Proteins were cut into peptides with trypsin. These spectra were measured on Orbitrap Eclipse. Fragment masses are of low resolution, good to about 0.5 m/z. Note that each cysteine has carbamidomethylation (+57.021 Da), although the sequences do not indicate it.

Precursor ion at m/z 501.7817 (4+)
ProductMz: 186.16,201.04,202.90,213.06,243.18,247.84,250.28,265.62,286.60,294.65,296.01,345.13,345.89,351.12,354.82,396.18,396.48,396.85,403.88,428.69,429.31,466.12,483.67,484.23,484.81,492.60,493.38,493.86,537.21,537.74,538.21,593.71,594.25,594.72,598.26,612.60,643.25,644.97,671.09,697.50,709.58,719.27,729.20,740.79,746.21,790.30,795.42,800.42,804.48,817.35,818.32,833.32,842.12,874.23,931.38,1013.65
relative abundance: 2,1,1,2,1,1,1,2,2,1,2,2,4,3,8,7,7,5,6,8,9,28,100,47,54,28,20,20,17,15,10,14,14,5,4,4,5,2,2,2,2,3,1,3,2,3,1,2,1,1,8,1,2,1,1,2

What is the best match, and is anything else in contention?
GKEFEGAVIAFFHLLAVR [99%]

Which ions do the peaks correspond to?
345.13 -> y3, 354.82 -> y6²⁺, 537.21 -> y9²⁺, 594.25 -> y10²⁺, 396.48 -> y10³⁺, 643.25 -> y11²⁺, 429.31 -> y11³⁺, 186.16 -> b2, 719.27 -> b7, 818.32 -> b8, 466.12 -> b9²⁺